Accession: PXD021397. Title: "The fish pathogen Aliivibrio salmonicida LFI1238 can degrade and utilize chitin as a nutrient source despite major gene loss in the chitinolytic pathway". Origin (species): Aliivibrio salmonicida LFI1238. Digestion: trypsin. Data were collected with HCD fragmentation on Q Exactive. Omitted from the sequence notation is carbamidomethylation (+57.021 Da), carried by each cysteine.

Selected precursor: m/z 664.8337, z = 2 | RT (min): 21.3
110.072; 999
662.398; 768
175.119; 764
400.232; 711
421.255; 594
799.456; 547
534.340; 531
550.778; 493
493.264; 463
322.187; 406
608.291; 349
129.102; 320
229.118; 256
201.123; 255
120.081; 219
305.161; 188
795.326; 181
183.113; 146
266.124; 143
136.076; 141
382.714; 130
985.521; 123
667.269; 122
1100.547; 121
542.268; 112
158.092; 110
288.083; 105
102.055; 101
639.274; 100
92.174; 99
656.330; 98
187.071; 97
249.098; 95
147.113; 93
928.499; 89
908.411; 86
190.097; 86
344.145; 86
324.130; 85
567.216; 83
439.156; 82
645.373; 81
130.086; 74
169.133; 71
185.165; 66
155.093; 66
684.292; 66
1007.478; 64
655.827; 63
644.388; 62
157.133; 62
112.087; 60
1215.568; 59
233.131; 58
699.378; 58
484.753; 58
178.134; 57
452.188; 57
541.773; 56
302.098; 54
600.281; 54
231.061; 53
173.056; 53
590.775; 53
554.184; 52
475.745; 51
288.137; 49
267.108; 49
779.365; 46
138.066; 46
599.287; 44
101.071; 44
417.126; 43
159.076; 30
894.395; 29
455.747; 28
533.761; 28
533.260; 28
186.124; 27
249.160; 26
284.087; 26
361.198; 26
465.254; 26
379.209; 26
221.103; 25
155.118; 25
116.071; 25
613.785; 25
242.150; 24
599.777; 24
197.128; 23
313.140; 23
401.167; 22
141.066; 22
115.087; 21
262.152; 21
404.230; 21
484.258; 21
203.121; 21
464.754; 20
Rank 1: LDDGEHQIVFR
Assignment confidence: 99%
Modified residues: none; Molecular formula: C58H89N17O19; Mass error: +0.6 ppm; Share of listed intensity explained: 81%; Bonds covered: 10 of 10; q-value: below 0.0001; Protein match: UPF0319 protein VSAL_I2129 (VSAL_I2129, B6EI75); Protein positions: 56-66
Peak labels: 110.072 (imm(H)), 662.398 (y5), 175.119 (y1), 400.232 (y6++), 421.255 (y3), 799.456 (y6), 534.340 (y4), 550.778 (y9++), 493.264 (y8++), 322.187 (y2), 608.291 (y10++), 229.118 (b2), 201.123 (a2), 120.081 (imm(F)), 305.161 (y2-NH3), 795.326 (b7), 266.124 (int. HQ), 985.521 (y8), 667.269 (b6), 1100.547 (y9), 542.268 (y9-NH3++), 158.092 (y1-NH3), 288.083 (int. DDG), 102.055 (imm(E)), 639.274 (a6), 656.330 (prec-H2O++ iso1), 187.071 (int. GE), 249.098 (int. EH-H2O), 928.499 (y7), 908.411 (b8), 344.145 (b3), 324.130 (int. GEH), 439.156 (int. DGEH), 645.373 (y5-NH3), 1007.478 (b9), 655.827 (prec-H2O++), 112.087 (imm(R-NH3)), 1215.568 (y10), 484.753 (y8-NH3++), 452.188 (int. GEHQ), 541.773 (y9-H2O++), 302.098 (int. DGE), 231.061 (int. DD), 173.056 (int. DG), 267.108 (int. EH), 599.287 (y10-H2O++), 101.071 (imm(Q)), 417.126 (int. DDGE), 159.076 (int. GE-CO), 455.747 (y7-H2O++), 284.087 (int. DGE-H2O), 379.209 (int. HQI), 242.150 (int. QI), 599.777 (y10-NH3++), 401.167 (b4), 404.230 (y3-NH3), 484.258 (y8-H2O++), 464.754 (y7++)